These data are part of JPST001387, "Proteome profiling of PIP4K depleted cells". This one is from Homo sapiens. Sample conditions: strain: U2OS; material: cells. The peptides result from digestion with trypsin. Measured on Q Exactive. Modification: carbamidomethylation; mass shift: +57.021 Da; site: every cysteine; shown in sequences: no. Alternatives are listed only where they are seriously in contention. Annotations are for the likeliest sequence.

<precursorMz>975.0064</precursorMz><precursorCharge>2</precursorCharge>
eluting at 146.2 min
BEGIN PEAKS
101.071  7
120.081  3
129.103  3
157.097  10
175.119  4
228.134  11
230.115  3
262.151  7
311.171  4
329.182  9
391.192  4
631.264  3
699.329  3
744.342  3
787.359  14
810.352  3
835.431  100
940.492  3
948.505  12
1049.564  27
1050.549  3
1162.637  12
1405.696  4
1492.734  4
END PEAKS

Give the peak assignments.
- y1 +R, 175.12
- y2 +S, 262.15
- y3 +E, 391.19
- y7, 835.43
- y9 +TI, 1049.56
- y10 +I, 1162.64
- b1 +[Carbamyl]-L, 157.10
- b2 +A, 228.13
- b3 +T, 329.18
- b7, 787.36
- b3-H2O, 311.17
- a1, 129.10
- int. TQ, 230.12
- imm. Q, 101.07
- imm. F, 120.08

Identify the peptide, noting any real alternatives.
[Carbamyl]-LATQSNEITIPVTFESR (prob. 90%)

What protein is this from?
Heat shock protein beta-1 (HSPB1, P04792), residues 172 to 188.

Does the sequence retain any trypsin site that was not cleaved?
Zero.

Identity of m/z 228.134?
m/z 228.134 corresponds to b2, i.e. the first 2 residues (LA), charge 1+.

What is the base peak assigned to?
Peak at m/z 835.431, assigned y7: the last 7 residues (PVTFESR), charge 1+.